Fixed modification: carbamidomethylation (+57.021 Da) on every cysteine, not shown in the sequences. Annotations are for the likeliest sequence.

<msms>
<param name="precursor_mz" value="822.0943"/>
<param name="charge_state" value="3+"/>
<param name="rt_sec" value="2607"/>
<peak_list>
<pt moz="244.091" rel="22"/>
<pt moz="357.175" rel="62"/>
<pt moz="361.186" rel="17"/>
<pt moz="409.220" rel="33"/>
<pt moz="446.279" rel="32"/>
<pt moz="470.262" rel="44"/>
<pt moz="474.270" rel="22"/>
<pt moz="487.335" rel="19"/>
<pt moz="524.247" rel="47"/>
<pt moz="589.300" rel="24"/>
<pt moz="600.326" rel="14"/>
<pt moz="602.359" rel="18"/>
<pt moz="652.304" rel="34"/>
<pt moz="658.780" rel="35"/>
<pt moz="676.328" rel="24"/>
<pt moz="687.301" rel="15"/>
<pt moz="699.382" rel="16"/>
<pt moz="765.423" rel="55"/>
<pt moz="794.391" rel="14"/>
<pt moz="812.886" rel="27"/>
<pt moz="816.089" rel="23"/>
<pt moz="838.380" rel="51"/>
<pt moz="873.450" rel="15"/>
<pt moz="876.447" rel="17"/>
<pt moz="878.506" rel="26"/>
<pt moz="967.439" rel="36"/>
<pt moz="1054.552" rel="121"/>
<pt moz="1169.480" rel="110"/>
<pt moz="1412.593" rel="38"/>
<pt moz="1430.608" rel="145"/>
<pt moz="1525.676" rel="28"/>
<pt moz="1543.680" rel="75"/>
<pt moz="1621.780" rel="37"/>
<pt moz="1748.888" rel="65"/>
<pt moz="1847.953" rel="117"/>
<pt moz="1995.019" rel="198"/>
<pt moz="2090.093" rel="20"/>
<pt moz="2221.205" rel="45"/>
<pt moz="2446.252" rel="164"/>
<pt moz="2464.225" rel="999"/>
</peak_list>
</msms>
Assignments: 487.335 is y4, 602.359 is y5 +D, 765.423 is y6 +Y, 878.506 is y7 +L, 1748.888 is y15, 1847.953 is y16 +V, 1995.019 is y17 +F, 1054.552 is y18²⁺ +L, 2221.205 is y19 +L, 244.091 is b2 +EN, 357.175 is b3 +L, 470.262 is b4 +L, 2090.093 is y18-H2O, 699.382 is b6-NH3, 816.089 is prec-H2O³⁺
Candidate: ENLLFVKPNATDEDLYDALKR
Conf.: 0.90
Lower-ranked matches: none in contention
PTMs: none | Elemental formula: C110H174N28O36 | Error: -1.4 ppm | Explained intensity: 29% | Bonds covered: 9 of 20 | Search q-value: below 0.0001 | Measured neutral mass: 2463.261 Da | Residues whose order the peaks leave open: E1-N2, K7-D14, A18-R21
Another precursor seems to contribute: VLGGFNSEWQDFSR (2+), giving 409.220 is y3, 474.270 is b5, 524.247 is y4, 652.304 is y5, 838.380 is y6

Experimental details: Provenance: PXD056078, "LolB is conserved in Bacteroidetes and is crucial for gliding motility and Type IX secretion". The sample comes from Flavobacterium johnsoniae. The digesting enzyme was trypsin. Acquisition instrument: timsTOF Pro.